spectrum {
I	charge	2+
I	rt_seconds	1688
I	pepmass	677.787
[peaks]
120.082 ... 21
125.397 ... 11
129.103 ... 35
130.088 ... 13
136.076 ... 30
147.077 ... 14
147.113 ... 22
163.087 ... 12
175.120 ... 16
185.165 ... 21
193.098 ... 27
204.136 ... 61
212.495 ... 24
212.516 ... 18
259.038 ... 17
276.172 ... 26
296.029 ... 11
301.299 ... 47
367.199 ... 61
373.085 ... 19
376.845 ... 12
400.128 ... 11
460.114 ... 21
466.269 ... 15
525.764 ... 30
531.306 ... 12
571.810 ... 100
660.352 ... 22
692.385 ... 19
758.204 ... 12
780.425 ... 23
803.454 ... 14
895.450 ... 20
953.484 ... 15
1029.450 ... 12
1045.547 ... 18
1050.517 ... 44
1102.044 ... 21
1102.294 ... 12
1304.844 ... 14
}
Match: C(+39.99)DNSDGSGLVYGK (75%)
Precursor neutral mass: 1353.559 Da
Matched peaks:
129.103	y1-H2O
130.088	y1-NH3
136.076	imm Y
147.113	y1
204.136	y2
259.038	b2
367.199	y3
373.085	b3
460.114	b4
466.269	y4
758.204	b8-H2O
780.425	y8
895.450	y9

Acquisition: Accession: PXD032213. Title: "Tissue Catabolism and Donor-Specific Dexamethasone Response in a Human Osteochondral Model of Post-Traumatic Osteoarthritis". Sample from Homo sapiens. Experimental condition: material: explant culture medium; clinical group: normal (Collins grade 0-1); treatment: no treatment; time: pooled medium days 3-21; medium: low-glucose phenol red-free DMEM. Digest: trypsin. The spectra come from Q Exactive HF-X, and fragmentation was by HCD.